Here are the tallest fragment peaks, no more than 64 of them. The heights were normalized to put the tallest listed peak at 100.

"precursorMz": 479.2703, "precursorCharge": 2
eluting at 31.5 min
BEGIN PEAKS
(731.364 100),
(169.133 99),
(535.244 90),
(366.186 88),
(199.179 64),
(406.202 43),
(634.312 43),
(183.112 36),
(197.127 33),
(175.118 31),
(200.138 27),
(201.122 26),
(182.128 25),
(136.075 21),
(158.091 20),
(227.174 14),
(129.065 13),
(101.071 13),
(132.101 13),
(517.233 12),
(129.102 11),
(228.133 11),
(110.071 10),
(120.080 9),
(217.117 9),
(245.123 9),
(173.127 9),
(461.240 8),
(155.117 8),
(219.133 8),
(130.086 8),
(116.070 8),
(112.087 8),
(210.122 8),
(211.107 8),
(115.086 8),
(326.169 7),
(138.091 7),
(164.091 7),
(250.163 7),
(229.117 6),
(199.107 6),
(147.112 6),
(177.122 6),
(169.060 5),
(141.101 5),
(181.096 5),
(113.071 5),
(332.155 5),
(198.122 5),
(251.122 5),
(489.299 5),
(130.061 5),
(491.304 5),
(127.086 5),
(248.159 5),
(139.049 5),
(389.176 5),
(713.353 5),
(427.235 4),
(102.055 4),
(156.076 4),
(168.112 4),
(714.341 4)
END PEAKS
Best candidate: IIPVEGSSR
Certainty: near certain
Other contenders: none
Modifications: none
Molecular formula: C41H72N12O14
Theoretical neutral mass: 956.5291 Da
Mass error: -3.2 ppm
Intensity explained: 66%
Cleavages seen: 5 of 8
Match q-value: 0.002
Species: Brugia malayi
Observed mass: 956.526 Da
Order not fixed by the main ion series: G6-S8
Explained peaks: y7 731.364, int PV-CO 169.133, y5 535.244, y7^2 366.186, a2 199.179, y4 406.202, y6 634.312, int PV 197.127, y1 175.118, int VE-CO 201.122, y1-NH3 158.091, b2 227.174, y5-H2O 517.233, y2-NH3 245.123, imm. R-NH3 112.087, int VE-H2O 211.107, int PVE 326.169, int VE 229.117, y3-NH3 332.155, y4-NH3 389.176, y7-H2O 713.353, imm. E 102.055, y7-NH3 714.341

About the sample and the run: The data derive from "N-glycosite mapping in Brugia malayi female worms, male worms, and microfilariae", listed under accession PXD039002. Derived from Brugia malayi. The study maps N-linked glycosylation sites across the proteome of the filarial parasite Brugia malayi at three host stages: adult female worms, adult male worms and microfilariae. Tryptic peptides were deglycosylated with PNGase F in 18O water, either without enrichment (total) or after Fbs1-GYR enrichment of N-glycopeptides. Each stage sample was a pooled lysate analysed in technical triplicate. Sample conditions: material: microfilariae; time: microfilariae; treatment: PNGase F deglycosylation in 18O water; extract: total tryptic peptides (no enrichment). Enzyme: trypsin. Which instrument and fragmentation? Q Exactive and HCD.